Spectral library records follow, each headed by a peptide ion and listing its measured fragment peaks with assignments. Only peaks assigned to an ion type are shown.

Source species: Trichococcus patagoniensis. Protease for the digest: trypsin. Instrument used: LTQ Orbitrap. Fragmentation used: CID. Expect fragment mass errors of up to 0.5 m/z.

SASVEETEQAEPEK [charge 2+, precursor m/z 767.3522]
317.14 / 284 = a4;
326.90 / 1301 = b4-H2O;
373.08 / 5674 = y3;
502.31 / 3997 = y4;
573.15 / 1750 = y5;
575.07 / 422 = a6;
603.24 / 387 = b6;
644.68 / 891 = y11(2+);
679.11 / 1295 = y12-H2O(2+);
688.10 / 467 = y12(2+);
701.27 / 1809 = y6;
758.48 / 2211 = parent-H2O(2+);
815.12 / 808 = b8-H2O;
833.27 / 581 = b8;
931.28 / 1710 = y8;
961.08 / 1181 = b9;
1014.37 / 1794 = b10-H2O;
1032.07 / 4497 = b10;
1060.13 / 1382 = y9;
1161.29 / 10000 = b11;
1171.34 / 767 = y10-H2O;
1189.28 / 2416 = y10;
1258.53 / 451 = b12;
1387.33 / 770 = b13
Confidence in the match: 0.99

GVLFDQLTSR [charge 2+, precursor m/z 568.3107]
244.25 / 2047 = y2-H2O;
262.13 / 7983 = y2;
363.43 / 4824 = y3;
490.13 / 6152 = y8(2+);
559.11 / 10000 = parent-H2O(2+);
604.22 / 4590 = y5;
719.43 / 7930 = y6;
866.60 / 7070 = y7;
874.56 / 973 = b8;
979.47 / 1000 = y8
Confidence in the match: 0.99